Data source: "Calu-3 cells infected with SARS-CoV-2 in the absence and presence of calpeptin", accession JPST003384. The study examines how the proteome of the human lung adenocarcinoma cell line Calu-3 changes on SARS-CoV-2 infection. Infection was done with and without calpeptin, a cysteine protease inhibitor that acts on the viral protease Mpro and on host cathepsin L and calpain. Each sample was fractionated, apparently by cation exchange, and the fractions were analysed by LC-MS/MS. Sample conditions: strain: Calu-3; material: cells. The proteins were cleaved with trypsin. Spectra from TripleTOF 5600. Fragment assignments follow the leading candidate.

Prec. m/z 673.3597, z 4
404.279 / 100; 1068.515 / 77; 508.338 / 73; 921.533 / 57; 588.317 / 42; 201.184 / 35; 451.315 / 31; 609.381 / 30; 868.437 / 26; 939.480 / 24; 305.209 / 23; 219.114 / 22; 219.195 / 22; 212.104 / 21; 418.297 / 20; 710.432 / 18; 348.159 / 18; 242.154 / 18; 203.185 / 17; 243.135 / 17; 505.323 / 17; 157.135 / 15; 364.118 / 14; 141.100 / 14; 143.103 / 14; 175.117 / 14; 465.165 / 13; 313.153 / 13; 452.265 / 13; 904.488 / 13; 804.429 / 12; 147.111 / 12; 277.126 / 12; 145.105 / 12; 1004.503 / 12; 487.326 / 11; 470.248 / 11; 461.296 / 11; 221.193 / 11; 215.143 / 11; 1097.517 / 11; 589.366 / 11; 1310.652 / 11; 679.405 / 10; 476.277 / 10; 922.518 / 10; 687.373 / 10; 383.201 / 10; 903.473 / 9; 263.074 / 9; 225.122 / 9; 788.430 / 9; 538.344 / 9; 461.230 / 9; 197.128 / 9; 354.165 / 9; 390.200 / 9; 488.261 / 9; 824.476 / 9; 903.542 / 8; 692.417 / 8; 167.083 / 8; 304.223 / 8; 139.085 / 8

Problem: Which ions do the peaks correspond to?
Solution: 212.104 = internal PN; 219.114 = internal FA; 225.122 = internal EL-H2O; 243.135 = internal EL; 305.209 = intact tag; 364.118 = internal TM[+15.9949]D; 390.200 = internal LEF; 404.279 = b1; 451.315 = y1; 452.265 = y6-H2O 2+; 465.165 = internal TTM[+15.9949]D; 487.326 = b2-H2O; 505.323 = b2; 508.338 = y2; 609.381 = y3; 692.417 = y4-H2O; 710.432 = y4; 824.476 = y5; 868.437 = b5; 903.473 = y14-NH3 2+; 904.488 = y6-NH3; 921.533 = y6; 939.480 = b6; 1068.515 = b7; 1310.652 = b9

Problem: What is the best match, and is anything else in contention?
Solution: [+304.2054]-VTTM[+15.9949]DAELEFAIQPNTTGK[+304.2054] (99%)

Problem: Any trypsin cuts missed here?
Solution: Zero.